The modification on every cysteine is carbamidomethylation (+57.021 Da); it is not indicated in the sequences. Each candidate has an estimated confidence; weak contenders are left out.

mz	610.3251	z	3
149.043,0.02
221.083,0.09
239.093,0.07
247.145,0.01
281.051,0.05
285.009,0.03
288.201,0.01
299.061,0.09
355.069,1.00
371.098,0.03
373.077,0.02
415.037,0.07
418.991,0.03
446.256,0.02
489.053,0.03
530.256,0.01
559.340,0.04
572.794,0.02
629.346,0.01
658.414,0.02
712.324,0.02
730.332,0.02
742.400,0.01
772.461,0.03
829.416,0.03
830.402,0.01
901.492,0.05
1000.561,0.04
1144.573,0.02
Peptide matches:
1. EKNTQEVVENVIGELK	probable
Modifications: none; Chemical formula: C78H133N21O29; Precursor mass error: -2.4 ppm; Cleavages seen: 7 of 15; Residues whose order the peaks leave open: E1-E6, G13-K16
Peak annotations:
149.043,0.02 (unknown)
221.083,0.09 (unknown)
239.093,0.07 (unknown)
247.145,0.01 (unknown)
281.051,0.05 (unknown)
285.009,0.03 (unknown)
288.201,0.01 (unknown)
299.061,0.09 (unknown)
355.069,1.00 (unknown)
371.098,0.03 (unknown)
373.077,0.02 (unknown)
415.037,0.07 (unknown)
418.991,0.03 (unknown)
446.256,0.02 (y4)
489.053,0.03 (unknown)
530.256,0.01 (unknown)
559.340,0.04 (y5)
572.794,0.02 (unknown)
629.346,0.01 (unknown)
658.414,0.02 (y6)
712.324,0.02 (b6-H2O)
730.332,0.02 (b6)
742.400,0.01 (unknown)
772.461,0.03 (y7)
829.416,0.03 (b7)
830.402,0.01 (unknown)
901.492,0.05 (y8)
1000.561,0.04 (y9)
1144.573,0.02 (unknown)

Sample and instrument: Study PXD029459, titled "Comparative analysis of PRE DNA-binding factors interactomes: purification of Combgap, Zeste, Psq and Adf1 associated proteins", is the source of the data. The sample analysed here came from Drosophila melanogaster. Sample conditions: strain: S2 cells; material: nuclear extract; extract: immunoprecipitation eluate. Digestion enzyme: trypsin. Mass spectrometer used: Orbitrap Fusion Lumos.